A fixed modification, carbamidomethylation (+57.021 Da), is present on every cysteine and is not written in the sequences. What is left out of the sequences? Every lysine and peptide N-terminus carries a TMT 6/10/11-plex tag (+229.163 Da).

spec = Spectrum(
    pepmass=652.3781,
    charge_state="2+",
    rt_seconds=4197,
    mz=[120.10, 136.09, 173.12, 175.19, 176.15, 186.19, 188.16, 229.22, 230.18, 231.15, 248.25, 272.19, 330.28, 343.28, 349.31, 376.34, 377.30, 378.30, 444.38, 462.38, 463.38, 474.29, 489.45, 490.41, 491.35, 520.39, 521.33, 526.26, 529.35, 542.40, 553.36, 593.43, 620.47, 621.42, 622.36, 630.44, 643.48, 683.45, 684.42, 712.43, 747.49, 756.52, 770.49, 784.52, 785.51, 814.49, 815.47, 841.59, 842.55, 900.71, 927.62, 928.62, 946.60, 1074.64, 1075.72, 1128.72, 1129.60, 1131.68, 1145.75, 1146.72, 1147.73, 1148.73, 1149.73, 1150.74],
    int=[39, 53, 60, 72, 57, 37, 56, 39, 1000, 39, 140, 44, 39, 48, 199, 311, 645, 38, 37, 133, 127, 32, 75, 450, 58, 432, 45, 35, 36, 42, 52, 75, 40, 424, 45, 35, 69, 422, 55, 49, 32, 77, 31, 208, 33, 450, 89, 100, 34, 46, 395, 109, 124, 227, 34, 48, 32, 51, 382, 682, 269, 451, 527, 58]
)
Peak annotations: 120.10 (immonium F), 136.09 (immonium Y), 349.31 (a1), 376.34 (y1), 377.30 (b1), 378.30 (b1 isotope), 462.38 (a2), 463.38 (y2), 490.41 (b2), 491.35 (b2 isotope), 520.39 (y3), 521.33 (y3 isotope), 593.43 (a3), 621.42 (b3), 622.36 (b3 isotope), 643.48 (parent-H2O++), 683.45 (y4), 684.42 (y4 isotope), 756.52 (a4), 784.52 (b4), 785.51 (b4 isotope), 814.49 (y5), 815.47 (y5 isotope), 841.59 (b5), 842.55 (b5 isotope), 927.62 (y6)
Putative IDs:
- FLMYGSK	0.99
Chemical formula: C56[13C]8H100N10[15N]2O14S; Intensity explained: 49%; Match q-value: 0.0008; Protein: Pumilio homolog 3 (PUM3, Q15397); Protein's organism: Homo sapiens; Residues whose order the peaks leave open: none

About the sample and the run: Sample origin: Homo sapiens. Digestion was done with trypsin. Spectra from Orbitrap Fusion, fragmentation method HCD. MS2 resolution: low (0.5 m/z tolerance).